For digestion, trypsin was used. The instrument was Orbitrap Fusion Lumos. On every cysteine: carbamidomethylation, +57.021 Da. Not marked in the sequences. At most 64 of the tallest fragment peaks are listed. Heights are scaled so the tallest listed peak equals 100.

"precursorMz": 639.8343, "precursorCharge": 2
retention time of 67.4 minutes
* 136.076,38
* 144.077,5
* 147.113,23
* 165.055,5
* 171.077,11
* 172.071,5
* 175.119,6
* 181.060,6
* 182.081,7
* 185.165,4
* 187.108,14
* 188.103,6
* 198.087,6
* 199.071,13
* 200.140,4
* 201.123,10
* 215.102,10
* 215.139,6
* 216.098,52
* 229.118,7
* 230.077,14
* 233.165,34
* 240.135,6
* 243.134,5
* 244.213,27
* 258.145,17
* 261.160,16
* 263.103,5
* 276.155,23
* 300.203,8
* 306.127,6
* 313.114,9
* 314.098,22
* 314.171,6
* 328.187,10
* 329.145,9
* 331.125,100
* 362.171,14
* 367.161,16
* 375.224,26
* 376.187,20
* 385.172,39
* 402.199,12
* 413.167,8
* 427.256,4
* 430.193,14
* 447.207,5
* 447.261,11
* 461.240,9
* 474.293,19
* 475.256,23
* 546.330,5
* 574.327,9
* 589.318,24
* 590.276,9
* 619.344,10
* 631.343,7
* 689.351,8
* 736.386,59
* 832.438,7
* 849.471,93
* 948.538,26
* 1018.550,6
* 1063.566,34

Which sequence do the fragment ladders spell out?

Given a precursor m/z of 639.8343 and a charge of 2+, the neutral mass equals 1277.654 Da.

For the y series, read from the C-terminus and start from water plus a proton (19.018):
y1 147.113: +128.095 = K
y2 276.155: +129.042 = E
y3 375.224: +99.069 = V
y4 474.293: +99.069 = V
y5 589.318: +115.025 = D
y6 736.386: +147.068 = F
y7 849.471: +113.085 = L/I
y8 948.538: +99.067 = V
y9 1063.566: +115.028 = D
Delta mass, final y ion to intact peptide (MH+): 215.10 = a mass that would fit N + T, or Q + S

b ions, from the N-terminus, starting at a proton (1.007):
b2 216.098: +215.091 = a mass that would fit N + T, or Q + S
b3 331.125: +115.027 = D
b4 430.193: +99.068 = V

Combined: [gap 215.091]DVLFDVVEK. These steps give only the mass of each gap. Each L may be isoleucine.

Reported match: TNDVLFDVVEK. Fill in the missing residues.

215.091: TN, 215.091 by calculation
Total: 1277.650 Da calculated, 1277.654 Da from the precursor.

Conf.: 0.99
Ions assigned: 147.113 [y1 +K], 276.155 [y2 +E], 375.224 [y3 +V], 474.293 [y4 +V], 589.318 [y5 +D], 736.386 [y6 +F], 849.471 [y7 +L], 948.538 [y8 +V], 1063.566 [y9 +D], 216.098 [b2 +TN], 331.125 [b3 +D], 430.193 [b4 +V], 258.145 [y2-H2O], 832.438 [y7-NH3], 198.087 [b2-H2O], 199.071 [b2-NH3], 313.114 [b3-H2O], 314.098 [b3-NH3], 413.167 [b4-NH3], 188.103 [a2], 402.199 [a4], 187.108 [int(DV-CO)], 201.123 [int(VE-CO)], 215.102 [int(DV)], 229.118 [int(VE)], 230.077 [int(ND)], 233.165 [int(LF-CO)], 261.160 [int(LF)], 263.103 [int(FD)], 314.171 [int(DVV)], 328.187 [int(DVL)], 329.145 [int(NDV)], 362.171 [int(FDV)], 376.187 [int(LFD)], 461.240 [int(FDVV)], 475.256 [int(DVLF)]